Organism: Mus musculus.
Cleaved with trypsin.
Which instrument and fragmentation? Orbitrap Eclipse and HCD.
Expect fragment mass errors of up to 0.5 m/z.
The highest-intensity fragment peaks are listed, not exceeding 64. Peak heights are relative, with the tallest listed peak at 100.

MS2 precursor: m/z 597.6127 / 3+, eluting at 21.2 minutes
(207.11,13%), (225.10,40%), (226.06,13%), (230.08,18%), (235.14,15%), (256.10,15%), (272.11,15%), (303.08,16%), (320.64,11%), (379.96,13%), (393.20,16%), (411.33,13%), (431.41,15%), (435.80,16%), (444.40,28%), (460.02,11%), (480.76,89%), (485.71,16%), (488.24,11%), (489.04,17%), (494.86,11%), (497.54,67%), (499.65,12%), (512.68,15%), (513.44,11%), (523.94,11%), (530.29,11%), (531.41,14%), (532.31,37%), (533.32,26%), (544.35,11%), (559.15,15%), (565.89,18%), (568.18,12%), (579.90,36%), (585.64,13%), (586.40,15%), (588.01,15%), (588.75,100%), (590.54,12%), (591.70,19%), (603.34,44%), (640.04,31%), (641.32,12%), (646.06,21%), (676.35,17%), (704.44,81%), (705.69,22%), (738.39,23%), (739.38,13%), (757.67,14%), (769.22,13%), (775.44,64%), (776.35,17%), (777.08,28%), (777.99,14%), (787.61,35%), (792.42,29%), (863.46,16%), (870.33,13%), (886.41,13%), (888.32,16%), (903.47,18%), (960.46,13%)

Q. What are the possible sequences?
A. SHPAC(cam)SFTQATATQGAR - very high, 99%

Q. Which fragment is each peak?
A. b2-18 (207.11) | b2 (225.10) | y3 (303.08) | b6^2+ (320.64) | b4 (393.20) | y4 (431.41) | y5 (532.31) | b10^2+ (544.35) | precursor-18^3+ (591.70) | y6 (603.34) | y7 (704.44) | y8 (775.44) | y8 isotope (776.35) | b8-18 (870.33) | b8 (888.32) | y9 (903.47)

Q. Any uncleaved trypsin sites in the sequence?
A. Zero missed sites.

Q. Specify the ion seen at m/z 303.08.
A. Ion: y3. m/z: 303.08. Corresponds to the last 3 residues (GAR), charge 1+.